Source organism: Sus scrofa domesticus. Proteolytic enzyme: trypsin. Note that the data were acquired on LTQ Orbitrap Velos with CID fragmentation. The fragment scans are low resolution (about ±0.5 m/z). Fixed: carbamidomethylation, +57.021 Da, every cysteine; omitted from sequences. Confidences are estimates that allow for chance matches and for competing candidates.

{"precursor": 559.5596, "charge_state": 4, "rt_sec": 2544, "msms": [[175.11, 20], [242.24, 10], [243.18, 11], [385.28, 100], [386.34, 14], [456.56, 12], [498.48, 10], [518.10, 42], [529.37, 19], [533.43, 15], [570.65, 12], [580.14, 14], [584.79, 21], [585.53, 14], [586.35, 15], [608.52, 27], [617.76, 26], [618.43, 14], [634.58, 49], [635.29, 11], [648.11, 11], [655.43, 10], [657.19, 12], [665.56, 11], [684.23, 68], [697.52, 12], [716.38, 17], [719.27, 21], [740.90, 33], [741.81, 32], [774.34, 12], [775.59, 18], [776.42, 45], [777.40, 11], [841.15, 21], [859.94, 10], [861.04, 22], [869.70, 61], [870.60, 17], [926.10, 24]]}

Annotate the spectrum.
y1 +R 175.11 | y3 +PI 385.28 | y4 +I 498.48 | y19^3+ 665.56 | b2 +IQ 242.24 | b11^2+ 584.79 | b12^2+ +V 634.58 | b13^3+ +V 456.56 | b14^2+ +N 740.90 | b15^2+ +A 776.42 | b15^3+ 518.10 | b16^2+ +E 841.15 | b17^3+ +G 580.14 | b18^2+ +I 926.10 | y6 or b13^2+ 684.23 | b17^2+ or y8 869.70 | y3 M+1 386.34

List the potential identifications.
IQSHKGVIGTM[Oxidation]VVNAEGIPIR
ID confidence: confident

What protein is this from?
Dynein light chain roadblock-type 2 (DYNLRB2, A0A8D0JX90), residues 11 to 31.

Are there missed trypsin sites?
1 (after K5).

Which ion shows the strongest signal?
Ion: y3. m/z: 385.28. Corresponds to the last 3 residues (PIR), charge 1+.

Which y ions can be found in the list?
y1, y3, y4 and y19.